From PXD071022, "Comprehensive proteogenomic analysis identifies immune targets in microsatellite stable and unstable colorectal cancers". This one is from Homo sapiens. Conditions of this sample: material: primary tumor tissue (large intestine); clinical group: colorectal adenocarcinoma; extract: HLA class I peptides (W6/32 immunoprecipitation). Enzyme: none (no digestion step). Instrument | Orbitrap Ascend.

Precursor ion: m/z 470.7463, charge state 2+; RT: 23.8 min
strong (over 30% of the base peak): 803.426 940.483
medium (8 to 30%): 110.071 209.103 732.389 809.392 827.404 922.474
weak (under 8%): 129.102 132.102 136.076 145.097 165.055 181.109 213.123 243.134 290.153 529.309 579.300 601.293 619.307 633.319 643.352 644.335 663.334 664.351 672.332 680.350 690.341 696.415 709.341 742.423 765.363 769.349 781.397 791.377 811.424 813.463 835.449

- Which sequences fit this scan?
  HAVRDTEL
Certainty: very high, 99%

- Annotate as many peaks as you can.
  110.071 -> H immonium, 132.102 -> y1, 181.109 -> a2, 209.103 -> b2, 243.134 -> y2-H2O, 290.153 -> b5++, 579.300 -> b5, 633.319 -> y5, 680.350 -> b6, 732.389 -> y6, 781.397 -> a7, 791.377 -> b7-H2O, 803.426 -> y7, 809.392 -> b7, 940.483 -> prec